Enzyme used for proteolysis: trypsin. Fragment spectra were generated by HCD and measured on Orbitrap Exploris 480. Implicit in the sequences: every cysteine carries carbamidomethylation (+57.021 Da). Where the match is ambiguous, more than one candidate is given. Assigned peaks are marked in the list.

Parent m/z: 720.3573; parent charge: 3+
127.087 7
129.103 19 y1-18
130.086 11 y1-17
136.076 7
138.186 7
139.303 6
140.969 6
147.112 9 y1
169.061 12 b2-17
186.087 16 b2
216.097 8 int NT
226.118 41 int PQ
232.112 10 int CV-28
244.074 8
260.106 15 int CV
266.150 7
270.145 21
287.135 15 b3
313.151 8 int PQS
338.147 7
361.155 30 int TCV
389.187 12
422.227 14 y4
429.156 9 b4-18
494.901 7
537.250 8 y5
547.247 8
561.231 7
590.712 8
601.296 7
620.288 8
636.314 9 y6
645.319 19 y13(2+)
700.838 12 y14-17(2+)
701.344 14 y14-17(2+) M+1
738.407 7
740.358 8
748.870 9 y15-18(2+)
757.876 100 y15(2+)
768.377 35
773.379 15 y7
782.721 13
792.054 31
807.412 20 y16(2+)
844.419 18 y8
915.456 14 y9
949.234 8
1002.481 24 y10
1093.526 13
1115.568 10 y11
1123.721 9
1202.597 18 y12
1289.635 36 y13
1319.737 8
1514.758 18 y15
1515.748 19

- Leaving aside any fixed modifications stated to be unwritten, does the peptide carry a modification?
  No modifications to list.

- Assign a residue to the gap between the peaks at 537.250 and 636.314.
  Taking the difference yields 99.064, in agreement with valine (V), residue mass 99.068.

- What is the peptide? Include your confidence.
  ANTCVVPQSSLSAAHVDSSTK (prob. 90%)

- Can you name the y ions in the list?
  y1, y4, y5, y6, y7, y8, y9, y10, y11, y12, y13, y15 and y16.